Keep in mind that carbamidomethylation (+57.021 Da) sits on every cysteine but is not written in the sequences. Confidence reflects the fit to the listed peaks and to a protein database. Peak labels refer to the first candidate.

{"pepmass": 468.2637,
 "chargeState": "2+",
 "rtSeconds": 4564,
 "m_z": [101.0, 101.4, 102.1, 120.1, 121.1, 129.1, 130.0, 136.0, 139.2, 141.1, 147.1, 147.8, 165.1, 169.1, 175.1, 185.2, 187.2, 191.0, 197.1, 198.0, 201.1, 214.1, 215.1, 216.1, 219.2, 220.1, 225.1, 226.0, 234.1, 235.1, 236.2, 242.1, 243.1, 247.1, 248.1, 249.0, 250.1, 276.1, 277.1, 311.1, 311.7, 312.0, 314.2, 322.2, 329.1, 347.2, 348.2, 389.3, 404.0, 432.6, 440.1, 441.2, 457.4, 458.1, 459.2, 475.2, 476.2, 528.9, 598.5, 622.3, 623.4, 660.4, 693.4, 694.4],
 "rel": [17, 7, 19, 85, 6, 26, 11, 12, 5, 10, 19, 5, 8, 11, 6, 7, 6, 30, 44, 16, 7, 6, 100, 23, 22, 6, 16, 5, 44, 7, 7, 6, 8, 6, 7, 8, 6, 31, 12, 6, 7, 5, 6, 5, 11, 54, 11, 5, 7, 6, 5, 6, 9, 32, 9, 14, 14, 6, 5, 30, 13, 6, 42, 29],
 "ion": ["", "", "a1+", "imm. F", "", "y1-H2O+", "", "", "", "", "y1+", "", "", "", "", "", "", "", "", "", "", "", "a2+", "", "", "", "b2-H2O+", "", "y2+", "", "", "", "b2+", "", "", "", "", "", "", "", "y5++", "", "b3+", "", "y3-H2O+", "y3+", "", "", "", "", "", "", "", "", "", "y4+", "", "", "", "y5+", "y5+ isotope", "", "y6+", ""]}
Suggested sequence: ELAFQISK, probability 0.90 or KFLAAEEK, probability 0.05
More than one sequence is compatible with the scan.
Modifications: none
Theoretical neutral mass: 934.5124 Da
Precursor mass error: +0.5 ppm
Explained intensity: 48%
Bonds covered: 6 of 7
Precursor neutral mass: 934.513 Da

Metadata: The biological material was derived from Mus musculus. Peptides were generated by digestion with trypsin. The fragment scans are low resolution (about ±0.5 m/z).